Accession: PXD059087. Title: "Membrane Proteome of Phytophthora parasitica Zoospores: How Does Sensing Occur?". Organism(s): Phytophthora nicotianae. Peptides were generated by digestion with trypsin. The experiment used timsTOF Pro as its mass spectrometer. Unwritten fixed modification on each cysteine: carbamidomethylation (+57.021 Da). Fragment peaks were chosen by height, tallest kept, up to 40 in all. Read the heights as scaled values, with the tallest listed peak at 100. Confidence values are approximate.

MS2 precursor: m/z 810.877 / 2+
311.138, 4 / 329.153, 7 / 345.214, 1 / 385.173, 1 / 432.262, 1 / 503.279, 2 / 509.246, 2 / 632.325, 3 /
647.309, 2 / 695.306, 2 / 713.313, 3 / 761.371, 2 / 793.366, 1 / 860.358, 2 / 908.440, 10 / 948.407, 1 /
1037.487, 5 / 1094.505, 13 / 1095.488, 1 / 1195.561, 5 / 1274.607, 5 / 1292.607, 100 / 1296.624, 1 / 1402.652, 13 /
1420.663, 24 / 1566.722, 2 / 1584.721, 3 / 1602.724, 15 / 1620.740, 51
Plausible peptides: {"EAQPTGEFEEASTPK": "99%"}
Modifications: none; Chemical formula: C69H105N17O28; Bond coverage: 10 of 14; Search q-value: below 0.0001; Precursor neutral mass: 1619.739 Da; Order taken from the database: E1-A2, A11-S12, T13-K15
Assignments:
- 1292.607: y_12
- 1620.740: precursor
- 1420.663: y_13
- 1094.505: y_10
- 1402.652: y_13-H2O
- 908.440: y_8
- 1195.561: y_11
- 1274.607: y_12-H2O
- 1037.487: y_9
- 311.138: b_3-H2O
- 713.313: b_7
- 632.325: y_6
- 503.279: y_5
- 695.306: b_7-H2O
- 761.371: y_7
- 345.214: y_3
- 385.173: int(PTGE)